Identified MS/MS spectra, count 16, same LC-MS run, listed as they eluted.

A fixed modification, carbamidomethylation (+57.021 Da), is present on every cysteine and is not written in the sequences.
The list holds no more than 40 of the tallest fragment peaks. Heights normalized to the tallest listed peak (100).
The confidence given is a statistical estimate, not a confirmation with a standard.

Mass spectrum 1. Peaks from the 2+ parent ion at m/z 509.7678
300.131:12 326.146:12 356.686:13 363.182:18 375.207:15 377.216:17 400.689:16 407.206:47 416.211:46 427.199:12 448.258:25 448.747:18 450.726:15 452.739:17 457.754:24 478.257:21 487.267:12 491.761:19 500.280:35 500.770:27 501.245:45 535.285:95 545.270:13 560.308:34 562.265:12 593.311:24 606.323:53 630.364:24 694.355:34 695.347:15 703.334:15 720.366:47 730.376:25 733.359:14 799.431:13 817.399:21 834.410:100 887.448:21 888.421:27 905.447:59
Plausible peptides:
* IANNASATTR: secure, 99%
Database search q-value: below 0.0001
Neutral mass: 1017.521 Da
Residues whose order the peaks leave open: T8-R10
What each peak is:
internal ANN 300.131
y3 377.216
y4 448.258
y5 535.285
y6 606.323
y7-17 703.334
y7 720.366
y8 834.410
y9-17 888.421
y9 905.447

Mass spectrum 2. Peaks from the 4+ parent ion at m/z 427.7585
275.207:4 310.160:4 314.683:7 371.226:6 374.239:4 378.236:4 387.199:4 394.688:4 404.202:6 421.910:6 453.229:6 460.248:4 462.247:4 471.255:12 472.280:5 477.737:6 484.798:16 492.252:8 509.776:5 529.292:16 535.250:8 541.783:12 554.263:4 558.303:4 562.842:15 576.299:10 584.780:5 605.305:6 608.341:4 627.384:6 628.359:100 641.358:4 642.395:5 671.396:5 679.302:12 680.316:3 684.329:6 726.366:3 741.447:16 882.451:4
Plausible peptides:
* GKDVAIGVSGHSVIIKK: probable, 90%
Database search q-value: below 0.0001
Neutral mass: 1707.005 Da
Residues whose order the peaks leave open: G1-A5, S9-I15
What each peak is:
y2 275.207
b5 471.255
y9^2 484.798
y11^2 562.842
b7 641.358

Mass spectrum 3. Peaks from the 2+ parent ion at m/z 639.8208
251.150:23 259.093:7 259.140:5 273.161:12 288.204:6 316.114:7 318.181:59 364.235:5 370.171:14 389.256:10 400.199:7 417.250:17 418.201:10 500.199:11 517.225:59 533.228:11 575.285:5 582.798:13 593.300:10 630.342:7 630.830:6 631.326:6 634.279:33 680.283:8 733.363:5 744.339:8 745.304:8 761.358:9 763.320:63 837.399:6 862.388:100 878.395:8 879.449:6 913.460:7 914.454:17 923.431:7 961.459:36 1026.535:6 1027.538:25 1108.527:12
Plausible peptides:
* GLFVVETDADGR: secure, 99%
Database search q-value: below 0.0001
Neutral mass: 1277.627 Da
Residues whose order the peaks leave open: G1-L2, A9-R12
What each peak is:
b3 318.181
a4 389.256
b4 417.250
y4 418.201
y5 533.228
y6 634.279
y7-18 745.304
y7 763.320
y8 862.388
b9-18 914.454
y9 961.459
y10 1108.527

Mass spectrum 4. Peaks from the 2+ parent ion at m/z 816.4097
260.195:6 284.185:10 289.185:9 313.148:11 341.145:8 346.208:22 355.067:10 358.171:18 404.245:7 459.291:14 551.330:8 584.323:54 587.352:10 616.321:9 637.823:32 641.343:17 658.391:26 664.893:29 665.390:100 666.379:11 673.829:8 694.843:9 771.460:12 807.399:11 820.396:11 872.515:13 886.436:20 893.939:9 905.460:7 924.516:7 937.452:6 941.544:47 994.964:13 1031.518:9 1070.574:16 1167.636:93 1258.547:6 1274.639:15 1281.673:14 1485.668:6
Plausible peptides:
* LGDDSLWDRAEGGLK: probable, 90%
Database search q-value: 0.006
Organism: Myxococcus xanthus
Neutral mass: 1630.805 Da
Residues whose order the peaks leave open: L1-D3, S5-L6, W7-E11
What each peak is:
y2 260.195
y11^2 616.321
y12^2 673.829
p-18^2 807.399
y9 1031.518
b11 1258.547
b14 1485.668

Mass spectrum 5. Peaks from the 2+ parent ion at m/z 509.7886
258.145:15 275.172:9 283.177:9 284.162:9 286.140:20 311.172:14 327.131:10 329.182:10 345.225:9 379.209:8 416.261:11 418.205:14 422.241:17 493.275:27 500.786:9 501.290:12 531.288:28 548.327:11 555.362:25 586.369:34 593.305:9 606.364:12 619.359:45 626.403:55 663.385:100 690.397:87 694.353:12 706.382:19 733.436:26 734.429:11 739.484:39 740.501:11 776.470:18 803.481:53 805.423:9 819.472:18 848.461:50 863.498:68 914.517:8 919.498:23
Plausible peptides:
* VADFGLAGIR: secure, 99%
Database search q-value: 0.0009
Neutral mass: 1017.563 Da
Residues whose order the peaks leave open: G5-L6, G8-R10
What each peak is:
a3 258.145
b3 286.140
y3 345.225
y4 416.261
p-18^2 500.786
y6 586.369
y7 733.436
y8 848.461
y9 919.498
Probable co-eluting peptide: GVSLGIAFQK [z=2] - y2 275.172, y3 422.241, y4 493.275, y5 606.364, y6 663.385, y7 776.470, y8 863.498

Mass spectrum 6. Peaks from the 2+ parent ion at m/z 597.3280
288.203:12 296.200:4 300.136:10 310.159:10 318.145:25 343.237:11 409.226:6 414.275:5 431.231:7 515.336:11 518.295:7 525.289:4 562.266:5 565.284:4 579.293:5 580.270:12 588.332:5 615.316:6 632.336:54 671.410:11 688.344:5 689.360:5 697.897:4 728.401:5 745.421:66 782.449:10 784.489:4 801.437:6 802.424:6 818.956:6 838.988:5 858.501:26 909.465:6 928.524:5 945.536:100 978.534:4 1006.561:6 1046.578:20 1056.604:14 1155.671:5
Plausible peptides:
* FTSLLNTELR: secure, 99%
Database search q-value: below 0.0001
Neutral mass: 1192.641 Da
Residues whose order the peaks leave open: T7-E8, L9-R10
What each peak is:
y2 288.203
b3-18 318.145
b4-18 431.231
y4 518.295
y5 632.336
y6 745.421
y7 858.501
y8 945.536
y9 1046.578

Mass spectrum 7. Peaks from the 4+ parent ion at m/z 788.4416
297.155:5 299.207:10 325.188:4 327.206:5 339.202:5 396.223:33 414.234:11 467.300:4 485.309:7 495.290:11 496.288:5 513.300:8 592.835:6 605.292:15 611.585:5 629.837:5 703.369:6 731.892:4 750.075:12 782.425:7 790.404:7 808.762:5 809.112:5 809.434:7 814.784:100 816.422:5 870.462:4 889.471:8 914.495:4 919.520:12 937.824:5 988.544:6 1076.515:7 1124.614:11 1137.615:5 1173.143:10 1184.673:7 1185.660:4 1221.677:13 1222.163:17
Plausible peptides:
* AVGVSVPVPPPPTDPIVKDTPVVVSGGANEKK: probable, 90%
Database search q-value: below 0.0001
Organism: Myxococcus xanthus
Neutral mass: 3149.737 Da
Residues whose order the peaks leave open: A1-V4, P7-V8, P11-D14, P15-T20, P21-V22, G26-K32
What each peak is:
a4 299.207
b4 327.206
b5-18 396.223
b5 414.234
a6 485.309
b6-18 495.290
b6 513.300
y12^2 592.835
internal PPPPTD 605.292
y7 703.369
y22^3 750.075
y23^3 782.425
y8 790.404
y24^3 814.784
y9 889.471
y18^2 919.520
y10 988.544
y22^2 1124.614
y23^2 1173.143
y12 1184.673
y24^2 1221.677

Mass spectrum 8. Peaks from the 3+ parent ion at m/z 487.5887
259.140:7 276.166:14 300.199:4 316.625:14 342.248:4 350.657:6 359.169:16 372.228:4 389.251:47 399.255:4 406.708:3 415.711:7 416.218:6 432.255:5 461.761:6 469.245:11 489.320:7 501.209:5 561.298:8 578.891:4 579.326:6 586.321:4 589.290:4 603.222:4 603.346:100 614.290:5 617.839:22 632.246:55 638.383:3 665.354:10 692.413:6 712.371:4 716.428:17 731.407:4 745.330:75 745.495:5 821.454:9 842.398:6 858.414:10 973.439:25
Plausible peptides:
* MNRDDLLDVLTR: secure, 99%
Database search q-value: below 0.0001
Organism: Myxococcus xanthus
Neutral mass: 1459.744 Da
Residues whose order the peaks leave open: N2-D5, T11-R12
What each peak is:
y2-17 259.140
y2 276.166
b5^2 316.625
y3-17 372.228
y3 389.251
y5-17 586.321
y5 603.346
b5 632.246
y11^2 665.354
y6 716.428
b6 745.330
b7 858.414
b8 973.439

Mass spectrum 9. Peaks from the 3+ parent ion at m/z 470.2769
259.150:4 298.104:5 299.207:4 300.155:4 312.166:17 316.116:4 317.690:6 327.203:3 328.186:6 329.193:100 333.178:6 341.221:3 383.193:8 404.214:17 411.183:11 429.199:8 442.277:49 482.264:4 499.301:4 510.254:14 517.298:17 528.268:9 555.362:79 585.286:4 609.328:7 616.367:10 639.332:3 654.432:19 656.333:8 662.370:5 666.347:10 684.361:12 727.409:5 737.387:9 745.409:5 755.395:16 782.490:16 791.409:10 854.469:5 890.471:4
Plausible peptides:
* EADLVVGAVLIPGR: secure, 99%
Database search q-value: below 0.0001
Neutral mass: 1407.809 Da
Residues whose order the peaks leave open: E1-D3, P12-R14
What each peak is:
b3-18 298.104
internal ADL 300.155
y3-17 312.166
b3 316.116
internal VVGA 327.203
internal DLV 328.186
y3 329.193
internal GAVL 341.221
b4 429.199
y4 442.277
b5-18 510.254
b5 528.268
y5 555.362
b6-18 609.328
y6 654.432
b7-18 666.347
b7 684.361
b8-18 737.387
b8 755.395
y8 782.490
b9 854.469
Probable co-eluting peptide: KIAWYEVLAGEK [z=3] - y3 333.178, y4 404.214, b4 499.301, y5 517.298, y6 616.367, b5 662.370, y7 745.409, b6 791.409

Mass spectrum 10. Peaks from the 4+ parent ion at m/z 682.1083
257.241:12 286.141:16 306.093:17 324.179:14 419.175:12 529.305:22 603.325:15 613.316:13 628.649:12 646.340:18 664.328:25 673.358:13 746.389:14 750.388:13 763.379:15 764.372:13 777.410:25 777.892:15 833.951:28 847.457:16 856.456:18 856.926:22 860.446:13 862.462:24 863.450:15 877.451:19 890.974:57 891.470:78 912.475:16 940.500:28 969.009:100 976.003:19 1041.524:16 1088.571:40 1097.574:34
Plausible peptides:
* ILSASRPGGARDEGSVLGGVGLGSLLGDD: probable, 90%
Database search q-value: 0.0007
Organism: Myxococcus xanthus
Neutral mass: 2724.404 Da
Residues whose order the peaks leave open: I1-V16, L22-S24, G27-D29
What each peak is:
internal LGD 286.141
y3 306.093
y4 419.175
b21^3 646.340
b16^2 777.410
b17^2 833.951
b18^2 862.462
b19^2 890.974
b19^2+i 891.470
b20^2 940.500
b21^2 969.009
y12-18 1041.524
b24-18^2 1088.571
b24^2 1097.574

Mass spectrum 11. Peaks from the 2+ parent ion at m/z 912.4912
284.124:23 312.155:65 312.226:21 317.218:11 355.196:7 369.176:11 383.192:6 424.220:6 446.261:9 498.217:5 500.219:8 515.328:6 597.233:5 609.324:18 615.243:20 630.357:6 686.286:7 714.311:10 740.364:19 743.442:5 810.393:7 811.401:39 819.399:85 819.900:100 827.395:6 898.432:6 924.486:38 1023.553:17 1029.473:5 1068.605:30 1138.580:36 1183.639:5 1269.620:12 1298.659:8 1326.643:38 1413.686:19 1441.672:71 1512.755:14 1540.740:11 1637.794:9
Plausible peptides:
* VLVVDDDPDLLDLVQR: probable, 90%
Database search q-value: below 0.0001
Neutral mass: 1822.968 Da
Residues whose order the peaks leave open: V1-V3, P8-L10, L13-R16
What each peak is:
b3 312.226
y4 515.328
y5 630.357
y6 743.442
y9 1068.605
y10 1183.639
y11 1298.659
y12 1413.686
y13 1512.755
Probable co-eluting peptide: GEPVDGMDVLAMYEAVK [z=2] - b3 284.124, y3 317.218, b4 383.192, y4 446.261, b5 498.217, y5 609.324, b7 686.286, y6 740.364, y7 811.401, y8 924.486, y9 1023.553, y10 1138.580, y11 1269.620, y12 1326.643, y13 1441.672, y14 1540.740, y15 1637.794

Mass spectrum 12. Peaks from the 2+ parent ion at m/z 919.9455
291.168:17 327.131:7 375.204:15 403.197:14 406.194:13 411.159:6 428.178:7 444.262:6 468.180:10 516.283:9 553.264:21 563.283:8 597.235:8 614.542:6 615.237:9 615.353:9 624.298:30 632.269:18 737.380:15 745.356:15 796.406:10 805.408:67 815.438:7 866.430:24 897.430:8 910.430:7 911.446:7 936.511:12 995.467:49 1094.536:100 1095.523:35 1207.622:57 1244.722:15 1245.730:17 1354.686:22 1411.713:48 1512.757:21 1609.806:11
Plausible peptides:
* DNPTGFIVEELAFDGSK: secure, 99%
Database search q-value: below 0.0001
Organism: Myxococcus xanthus
Neutral mass: 1837.876 Da
Residues whose order the peaks leave open: D1-N2, G15-K17
What each peak is:
y3 291.168
b3 327.131
internal PTGF 403.197
y4 406.194
b4 428.178
b5-17 468.180
internal PTGFI 516.283
y5 553.264
b6-17 615.237
internal PTGFIV 615.353
y6 624.298
b6 632.269
y7 737.380
b7 745.356
y15-18^2 796.406
y15^2 805.408
y8 866.430
y9 995.467
y10 1094.536
y11 1207.622
y12 1354.686
y13 1411.713
y14 1512.757
y15 1609.806

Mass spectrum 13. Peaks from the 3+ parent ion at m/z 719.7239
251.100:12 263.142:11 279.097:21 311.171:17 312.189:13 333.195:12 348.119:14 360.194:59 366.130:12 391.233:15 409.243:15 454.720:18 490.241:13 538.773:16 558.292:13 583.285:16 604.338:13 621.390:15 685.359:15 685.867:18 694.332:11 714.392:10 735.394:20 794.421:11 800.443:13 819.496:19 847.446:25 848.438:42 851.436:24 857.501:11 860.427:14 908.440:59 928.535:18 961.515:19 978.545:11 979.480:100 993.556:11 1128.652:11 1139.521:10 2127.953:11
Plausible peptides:
* RPEEAPLDAPPLTVLPTPLM: probable, 90%
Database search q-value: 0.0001
Organism: Myxococcus xanthus
Neutral mass: 2156.150 Da
Residues whose order the peaks leave open: R1-A5, P6-D8, P11-L15, P16-T17, L19-M20
What each peak is:
y2 263.142
internal PLT 312.189
y3 360.194
internal PPLT 409.243
b8^2 454.720
b9^2 490.241
b10^2 538.773
y5 558.292
b5 583.285
b13-18^2 685.359
b13-18^2+i 685.867
b14-17^2 735.394
b15^2 800.443
b8 908.440
b9 979.480

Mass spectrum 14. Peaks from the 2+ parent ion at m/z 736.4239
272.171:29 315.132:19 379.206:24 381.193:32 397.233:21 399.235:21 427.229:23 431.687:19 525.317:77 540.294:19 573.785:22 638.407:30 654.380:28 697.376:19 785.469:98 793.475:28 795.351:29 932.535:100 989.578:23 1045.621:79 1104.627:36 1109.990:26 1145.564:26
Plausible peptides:
* LGGAQLFFLPGVPR: probable, 90%
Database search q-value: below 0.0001
Organism: Myxococcus xanthus
Neutral mass: 1470.833 Da
Residues whose order the peaks leave open: L1-Q5, P10-V12, P13-R14
What each peak is:
y2 272.171
a5 399.235
b5 427.229
y5 525.317
y6 638.407
y7 785.469
y8 932.535
y9 1045.621

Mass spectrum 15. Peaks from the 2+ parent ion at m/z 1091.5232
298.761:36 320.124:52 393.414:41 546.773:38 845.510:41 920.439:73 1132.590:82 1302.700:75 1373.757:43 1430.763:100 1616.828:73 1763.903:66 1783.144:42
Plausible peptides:
* DGFVM[Oxidation]GEGAGILVLEEMEAAK: probable, 90%
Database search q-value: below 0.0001
Neutral mass: 2181.032 Da
Residues whose order the peaks leave open: D1-F3, V4-M5, G6-E7, G10-I11, L12-V13, L14-K21
What each peak is:
b3 320.124
y8 920.439
y10 1132.590
y12 1302.700
y13 1373.757
y14 1430.763
y16 1616.828

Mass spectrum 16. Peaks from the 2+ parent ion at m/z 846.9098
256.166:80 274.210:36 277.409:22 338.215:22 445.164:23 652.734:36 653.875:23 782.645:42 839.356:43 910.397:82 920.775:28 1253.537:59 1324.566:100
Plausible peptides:
* IAALADDLAMAMEAMR: probable, 90%
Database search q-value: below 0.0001
Neutral mass: 1691.805 Da
Residues whose order the peaks leave open: I1-A3, D6-L8, M10-R16
What each peak is:
b3 256.166
y7 839.356
y8 910.397
y11 1253.537
y12 1324.566

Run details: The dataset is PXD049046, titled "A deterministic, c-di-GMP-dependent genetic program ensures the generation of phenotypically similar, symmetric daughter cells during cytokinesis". This one is from Myxococcus xanthus. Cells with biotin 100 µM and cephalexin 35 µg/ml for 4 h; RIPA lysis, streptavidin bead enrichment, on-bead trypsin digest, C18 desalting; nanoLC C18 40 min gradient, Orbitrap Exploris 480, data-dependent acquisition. Sample details: material: cells; treatment: biotin 100 µM and cephalexin 35 µg/ml; time: 4 h; medium: 1% CTT liquid medium; extract: streptavidin enrichment of biotinylated proteins, on-bead tryptic digest. Enzymatic digestion was performed using trypsin. Instrument = Orbitrap Exploris 480; fragmentation = HCD.